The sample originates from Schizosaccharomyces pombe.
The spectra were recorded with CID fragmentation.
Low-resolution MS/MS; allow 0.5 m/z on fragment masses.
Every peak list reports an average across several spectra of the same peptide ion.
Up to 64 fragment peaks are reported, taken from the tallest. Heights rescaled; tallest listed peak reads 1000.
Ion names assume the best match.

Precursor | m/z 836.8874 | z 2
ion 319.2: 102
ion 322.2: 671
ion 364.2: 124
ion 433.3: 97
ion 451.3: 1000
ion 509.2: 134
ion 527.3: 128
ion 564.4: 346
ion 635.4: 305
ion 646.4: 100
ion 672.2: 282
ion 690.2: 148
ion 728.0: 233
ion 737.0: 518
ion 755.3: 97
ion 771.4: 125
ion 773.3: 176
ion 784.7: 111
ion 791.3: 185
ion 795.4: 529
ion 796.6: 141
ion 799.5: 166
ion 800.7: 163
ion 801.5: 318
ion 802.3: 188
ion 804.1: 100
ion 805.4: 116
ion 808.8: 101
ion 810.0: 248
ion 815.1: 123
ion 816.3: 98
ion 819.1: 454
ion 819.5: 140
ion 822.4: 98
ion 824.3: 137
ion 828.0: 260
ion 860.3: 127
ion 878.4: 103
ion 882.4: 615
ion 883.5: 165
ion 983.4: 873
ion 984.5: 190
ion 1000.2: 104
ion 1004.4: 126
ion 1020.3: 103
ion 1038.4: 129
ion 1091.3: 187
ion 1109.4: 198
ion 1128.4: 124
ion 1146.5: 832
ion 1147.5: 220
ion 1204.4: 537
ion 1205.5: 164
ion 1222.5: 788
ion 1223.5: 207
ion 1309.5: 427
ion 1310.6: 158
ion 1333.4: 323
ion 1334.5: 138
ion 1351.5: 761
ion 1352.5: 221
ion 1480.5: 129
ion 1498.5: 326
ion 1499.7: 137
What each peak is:
  322.2 y_2 +FR
  451.3 y_3 +E
  564.4 y_4 +L
  635.4 y_5 +A
  795.4 y_6 +C[+57.0215]
  882.4 y_7 +S
  983.4 y_8 +T
  1146.5 y_9 +Y
  1309.5 y_10 +Y
  737.0 y_11^2 +Y
  364.2 b_3 +SLY
  527.3 b_4 +Y
  690.2 b_5 +Y
  791.3 b_6 +T
  878.4 b_7 +S
  1038.4 b_8 +C[+57.0215]
  1109.4 b_9 +A
  1222.5 b_10 +L
  1351.5 b_11 +E
  1498.5 b_12 +F
  509.2 b_4-H2O
  672.2 b_5-H2O
  773.3 b_6-H2O
  860.3 b_7-H2O
  1020.3 b_8-H2O
  828.0 parent-H2O^2
  796.6 y_6 13C
  883.5 y_7 13C
  984.5 y_8 13C
  1147.5 y_9 13C
  1223.5 b_10 13C
  1310.6 y_10 13C
  1352.5 b_11 13C
  1499.7 b_12 13C
Peptide matches:
1. SLYYYTSC[+57.0215]ALEFR (99%)
Formula: C77H109N17O23S; Calculated mass: 1671.7603 Da; Protein match: Uba3-binding protein but2 (but2, P87167); Residues: 273-285; Residues whose order the peaks leave open: S1-L2